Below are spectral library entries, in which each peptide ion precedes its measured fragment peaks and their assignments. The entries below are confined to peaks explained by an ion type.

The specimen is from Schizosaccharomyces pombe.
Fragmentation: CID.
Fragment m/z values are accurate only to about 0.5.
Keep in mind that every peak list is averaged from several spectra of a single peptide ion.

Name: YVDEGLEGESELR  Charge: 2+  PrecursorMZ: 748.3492
<peaks>
235.10 ... 8 "a2"
263.00 ... 9 "b2"
288.30 ... 9 "y2"
378.20 ... 9 "b3"
417.20 ... 4 "y3"
504.40 ... 34 "y4"
617.20 ... 14 "y11^2"
633.50 ... 8 "y5"
634.40 ... 4 "y5 M+1"
659.20 ... 6 "b6-18"
677.30 ... 12 "b6"
690.30 ... 100 "y6"
691.40 ... 20 "y6 M+1"
739.60 ... 68 "prec-18^2"
788.30 ... 7 "b7-18"
806.30 ... 20 "b7"
819.40 ... 54 "y7"
820.50 ... 20 "y7 M+1"
932.40 ... 9 "y8"
974.40 ... 6 "b9-18"
989.60 ... 35 "y9"
990.60 ... 10 "y9 M+1"
992.40 ... 14 "b9"
1118.60 ... 8 "y10"
1119.40 ... 5 "y10 M+1"
1208.50 ... 4 "b11"
1233.60 ... 46 "y11"
1234.50 ... 21 "y11 M+1"
</peaks>
Confidence: 99%

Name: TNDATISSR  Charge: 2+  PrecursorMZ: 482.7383
<peaks>
175.20 ... 3 "y1"
199.10 ... 2 "b2-17"
216.10 ... 12 "b2"
262.20 ... 4 "y2"
314.00 ... 2 "b3-17"
331.10 ... 13 "b3"
349.20 ... 29 "y3"
350.20 ... 4 "y3 M+1"
384.20 ... 4 "b4-18"
385.20 ... 6 "b4-17"
402.20 ... 11 "b4"
462.20 ... 31 "y4"
473.90 ... 100 "prec-18^2"
503.20 ... 4 "b5"
563.30 ... 37 "y5"
564.40 ... 5 "y5 M+1"
634.40 ... 20 "y6"
635.40 ... 3 "y6 M+1"
749.30 ... 53 "y7"
</peaks>
Confidence: 99%